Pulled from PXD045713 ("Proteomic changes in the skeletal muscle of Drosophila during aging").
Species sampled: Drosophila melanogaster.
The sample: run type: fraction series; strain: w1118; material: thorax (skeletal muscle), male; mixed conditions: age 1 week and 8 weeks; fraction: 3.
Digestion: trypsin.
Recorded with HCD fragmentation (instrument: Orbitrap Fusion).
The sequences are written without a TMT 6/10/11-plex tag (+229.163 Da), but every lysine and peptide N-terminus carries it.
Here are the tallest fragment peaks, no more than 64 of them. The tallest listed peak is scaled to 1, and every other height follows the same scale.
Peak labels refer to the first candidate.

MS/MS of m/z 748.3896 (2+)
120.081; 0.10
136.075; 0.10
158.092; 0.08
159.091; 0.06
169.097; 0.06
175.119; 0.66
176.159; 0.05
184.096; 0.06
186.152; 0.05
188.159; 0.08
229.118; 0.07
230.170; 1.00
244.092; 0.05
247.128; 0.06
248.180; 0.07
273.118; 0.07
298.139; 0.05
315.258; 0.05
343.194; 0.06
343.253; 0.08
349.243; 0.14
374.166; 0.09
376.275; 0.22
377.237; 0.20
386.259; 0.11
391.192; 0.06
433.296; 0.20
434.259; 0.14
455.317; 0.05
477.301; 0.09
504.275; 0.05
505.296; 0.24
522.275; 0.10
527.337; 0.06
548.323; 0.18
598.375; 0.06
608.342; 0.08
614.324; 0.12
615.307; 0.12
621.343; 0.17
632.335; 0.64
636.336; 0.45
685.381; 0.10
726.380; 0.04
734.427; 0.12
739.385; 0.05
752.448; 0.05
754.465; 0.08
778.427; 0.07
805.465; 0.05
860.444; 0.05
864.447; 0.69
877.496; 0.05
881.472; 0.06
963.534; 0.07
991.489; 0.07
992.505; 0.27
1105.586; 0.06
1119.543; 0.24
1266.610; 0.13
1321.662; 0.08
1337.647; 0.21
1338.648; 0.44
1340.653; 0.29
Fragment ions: 120.08 -> imm. F, 158.09 -> y1-NH3, 175.12 -> y1, 229.12 -> int LD, 230.17 -> whole tag, 244.09 -> int DQ, 273.12 -> y2-NH3, 343.19 -> int QLT, 349.24 -> a1, 374.17 -> y3-NH3, 377.24 -> b1, 391.19 -> y3, 434.26 -> b2, 477.30 -> a3, 504.28 -> y4, 505.30 -> b3, 608.34 -> a4, 614.32 -> y5-H2O, 615.31 -> y5-NH3, 632.34 -> y5, 636.34 -> b4, 739.39 -> precursor-H2O^2, 860.44 -> y7, 864.45 -> b6, 991.49 -> y8, 992.51 -> b7, 1105.59 -> b8, 1119.54 -> y10, 1321.66 -> b10
Proposed peptide: FGAMLDQLTDR, probability 99%
PTMs: only the fixed ones | Formula: C62[13C]4H107N16[15N]O20S | Share of listed intensity explained: 62% | Backbone bonds with an ion: 8 of 10 | Taxon: Drosophila melanogaster | Neutral mass: 1494.765 Da